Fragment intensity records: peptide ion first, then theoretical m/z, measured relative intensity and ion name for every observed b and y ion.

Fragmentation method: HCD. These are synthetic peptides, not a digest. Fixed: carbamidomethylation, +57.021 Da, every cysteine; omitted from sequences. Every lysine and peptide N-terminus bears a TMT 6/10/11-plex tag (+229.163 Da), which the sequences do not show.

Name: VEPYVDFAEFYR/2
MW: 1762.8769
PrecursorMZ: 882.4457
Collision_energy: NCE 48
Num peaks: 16
175.119 979 y1
329.239 999 b1
338.182 200 y2
458.281 739 b2
485.251 250 y3
555.334 190 b3
614.293 30 y4
685.330 50 y5
718.397 280 b4
817.466 40 b5
832.399 260 y6
932.493 300 b6
947.426 30 y7
1046.494 10 y8
1079.561 30 b7
1306.610 20 y10

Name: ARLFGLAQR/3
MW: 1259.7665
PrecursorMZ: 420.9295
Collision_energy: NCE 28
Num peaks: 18
175.119 569 y1
187.611 10 y3²⁺
229.158 100 b2²⁺
272.664 10 y5²⁺
285.700 100 b3²⁺
303.178 90 y2
359.234 160 b4²⁺
374.215 699 y3
444.287 849 b6²⁺
479.805 999 b7²⁺
543.835 539 b8²⁺
544.320 949 y5
570.393 30 b3
691.389 270 y6
717.461 40 b4
804.473 100 y7
887.566 60 b6
958.604 90 b7

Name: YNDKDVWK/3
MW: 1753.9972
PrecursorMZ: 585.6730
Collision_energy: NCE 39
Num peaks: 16
376.276 440 y1
393.234 180 b1
490.284 60 b4²⁺
507.276 80 b2
547.798 999 b5²⁺
562.355 350 y2
567.358 629 y5²⁺
597.332 170 b6²⁺
622.303 440 b3
624.871 50 y6²⁺
661.423 340 y3
681.893 130 y7²⁺
690.372 70 b7²⁺
776.450 80 y4
1094.588 40 b5
1193.657 10 b6

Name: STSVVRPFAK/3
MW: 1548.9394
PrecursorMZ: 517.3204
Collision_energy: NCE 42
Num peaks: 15
317.202 210 b1
346.221 100 y4²⁺
376.276 649 y1
418.250 130 b2
430.264 290 b6²⁺
447.313 599 y2
505.282 699 b3
552.324 30 b8²⁺
566.856 80 y8²⁺
587.843 60 b9²⁺
594.381 370 y3
604.350 899 b4
617.379 110 y9²⁺
691.434 999 y4
703.419 250 b5

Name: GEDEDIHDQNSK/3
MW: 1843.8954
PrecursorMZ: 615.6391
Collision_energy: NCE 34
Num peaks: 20
376.276 80 y1
416.234 30 b2
463.308 150 y2
479.251 210 y6²⁺
513.240 80 b7²⁺
531.261 140 b3
535.793 100 y7²⁺
570.754 140 b8²⁺
577.351 180 y3
593.307 10 y8²⁺
634.783 30 b9²⁺
660.304 60 b4
691.805 10 b10²⁺
705.409 210 y4
775.331 999 b5
820.436 380 y5
888.415 320 b6
957.495 40 y6
1025.474 10 b7
1140.501 20 b8

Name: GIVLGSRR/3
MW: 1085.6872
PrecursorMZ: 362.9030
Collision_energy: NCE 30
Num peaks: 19
166.114 20 y2²⁺
175.119 799 y1
209.630 30 y3²⁺
238.140 80 y4²⁺
287.192 130 b1
294.682 120 y5²⁺
331.220 20 y2
344.217 100 y6²⁺
400.276 999 b2
400.759 60 y7²⁺
418.252 40 y3
456.795 120 b7²⁺
475.274 230 y4
499.344 899 b3
588.358 130 y5
612.428 60 b4
669.450 30 b5
687.426 30 y6
756.482 40 b6

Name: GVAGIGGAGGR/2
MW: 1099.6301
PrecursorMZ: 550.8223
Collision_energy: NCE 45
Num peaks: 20
175.119 619 y1
232.140 80 y2
287.192 719 b1
289.162 110 y3
358.196 20 y9²⁺
360.199 90 y4
386.260 470 b2
417.220 100 y5
457.297 310 b3
474.242 230 y6
514.319 999 b4
587.326 60 y7
627.403 170 b5
644.347 170 y8
684.424 160 b6
715.385 220 y9
741.446 300 b7
812.483 60 b8
814.453 80 y10
869.504 50 b9

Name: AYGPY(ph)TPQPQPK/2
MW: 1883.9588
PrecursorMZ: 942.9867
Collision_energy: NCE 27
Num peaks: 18
301.207 280 b1
376.276 60 y1
464.271 559 b2
473.328 969 y2
521.292 440 b3
601.387 40 y3
698.440 999 y4
711.355 40 y10²⁺
792.887 120 y11²⁺
861.375 60 b5
923.551 380 y6
962.422 220 b6
1024.599 40 y7
1187.534 679 b8
1364.681 190 y9
1412.645 420 b10
1421.703 230 y10
1584.766 90 y11